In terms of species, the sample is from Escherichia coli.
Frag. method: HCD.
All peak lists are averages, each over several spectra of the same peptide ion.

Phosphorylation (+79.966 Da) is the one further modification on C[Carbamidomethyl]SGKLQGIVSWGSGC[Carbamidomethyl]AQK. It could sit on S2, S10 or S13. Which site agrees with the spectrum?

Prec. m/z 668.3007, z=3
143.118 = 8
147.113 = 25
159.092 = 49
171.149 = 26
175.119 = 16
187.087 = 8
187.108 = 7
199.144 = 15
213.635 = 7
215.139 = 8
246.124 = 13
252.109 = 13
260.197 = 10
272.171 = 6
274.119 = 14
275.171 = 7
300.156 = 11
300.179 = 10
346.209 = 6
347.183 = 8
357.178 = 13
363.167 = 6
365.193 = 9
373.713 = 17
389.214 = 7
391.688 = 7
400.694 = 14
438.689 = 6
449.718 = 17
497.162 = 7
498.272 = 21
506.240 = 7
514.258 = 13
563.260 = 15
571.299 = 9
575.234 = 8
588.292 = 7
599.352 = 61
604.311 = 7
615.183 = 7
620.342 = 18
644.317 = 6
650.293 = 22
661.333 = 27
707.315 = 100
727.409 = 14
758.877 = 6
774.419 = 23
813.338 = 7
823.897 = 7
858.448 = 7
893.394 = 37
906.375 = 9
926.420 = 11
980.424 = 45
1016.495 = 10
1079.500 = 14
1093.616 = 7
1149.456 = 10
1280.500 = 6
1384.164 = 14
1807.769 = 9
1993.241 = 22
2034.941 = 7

The site is S2, that is, C[Carbamidomethyl]S[Phospho]GKLQGIVSWGSGC[Carbamidomethyl]AQK. Ion evidence (y_9 at 980.424 and y_10 at 1079.500) fits S2, not S10. ion(s): y_7 at 707.315, y_8 at 893.394 and y_9 at 980.424 | fits: S2 | does not fit: S13.

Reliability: 0.99
Fragment matches: 147.113 is y_1 +K, 275.171 is y_2 +Q, 346.209 is y_3 +A, 506.240 is y_4 +C[Carbamidomethyl], 563.260 is y_5 +G, 650.293 is y_6 +S, 707.315 is y_7 +G, 893.394 is y_8 +W, 980.424 is y_9 +S, 1079.500 is y_10 +V, 438.689 is y_8-NH3++, 159.092 is immonium W